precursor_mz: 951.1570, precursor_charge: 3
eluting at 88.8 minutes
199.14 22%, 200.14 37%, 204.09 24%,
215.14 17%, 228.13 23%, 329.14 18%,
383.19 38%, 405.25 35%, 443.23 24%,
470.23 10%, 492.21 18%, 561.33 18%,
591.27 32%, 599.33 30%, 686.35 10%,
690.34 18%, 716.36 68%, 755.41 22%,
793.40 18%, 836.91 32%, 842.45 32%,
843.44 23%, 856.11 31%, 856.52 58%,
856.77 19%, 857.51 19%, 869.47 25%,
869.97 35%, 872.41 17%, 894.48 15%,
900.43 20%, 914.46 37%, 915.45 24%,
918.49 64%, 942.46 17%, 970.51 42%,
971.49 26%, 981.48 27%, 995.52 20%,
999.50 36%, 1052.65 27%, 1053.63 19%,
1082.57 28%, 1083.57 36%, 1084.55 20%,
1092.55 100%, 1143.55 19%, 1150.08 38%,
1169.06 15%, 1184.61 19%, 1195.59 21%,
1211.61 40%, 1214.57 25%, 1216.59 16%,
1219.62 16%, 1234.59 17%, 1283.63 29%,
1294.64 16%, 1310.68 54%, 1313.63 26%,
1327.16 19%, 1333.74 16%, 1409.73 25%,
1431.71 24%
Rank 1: VVSPGIDPFFTDLSGLTLQSGVGVGPGGR, carrying a sodium ion in place of a proton (+21.982 Da) at an undetermined site
Est. probability: 0.40
Could also be: nothing close
Fragment assignments:
199.14 22% b2+, 200.14 37% none, 204.09 24% none,
215.14 17% none, 228.13 23% none, 329.14 18% none,
383.19 38% int PGID, 405.25 35% none, 443.23 24% y5+,
470.23 10% none, 492.21 18% none, 561.33 18% none,
591.27 32% none, 599.33 30% y7+, 686.35 10% none,
690.34 18% none, 716.36 68% none, 755.41 22% y9+,
793.40 18% none, 836.91 32% none, 842.45 32% y10+,
843.44 23% none, 856.11 31% none, 856.52 58% none,
856.77 19% none, 857.51 19% none, 869.47 25% none,
869.97 35% none, 872.41 17% none, 894.48 15% b9-H2O+,
900.43 20% none, 914.46 37% none, 915.45 24% none,
918.49 64% none, 942.46 17% none, 970.51 42% y11+,
971.49 26% none, 981.48 27% none, 995.52 20% none,
999.50 36% none, 1052.65 27% none, 1053.63 19% none,
1082.57 28% none, 1083.57 36% y12+, 1084.55 20% none,
1092.55 100% y22++, 1143.55 19% none, 1150.08 38% y23++,
1169.06 15% none, 1184.61 19% none, 1195.59 21% none,
1211.61 40% none, 1214.57 25% none, 1216.59 16% none,
1219.62 16% none, 1234.59 17% none, 1283.63 29% y26++,
1294.64 16% none, 1310.68 54% none, 1313.63 26% none,
1327.16 19% y27++, 1333.74 16% none, 1409.73 25% none,
1431.71 24% none

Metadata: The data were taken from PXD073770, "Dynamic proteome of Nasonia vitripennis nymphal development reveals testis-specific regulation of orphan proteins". In terms of species, the sample is from Nasonia vitripennis. The peptides come from proteins digested with trypsin. The instrument in this experiment was Q Exactive HF.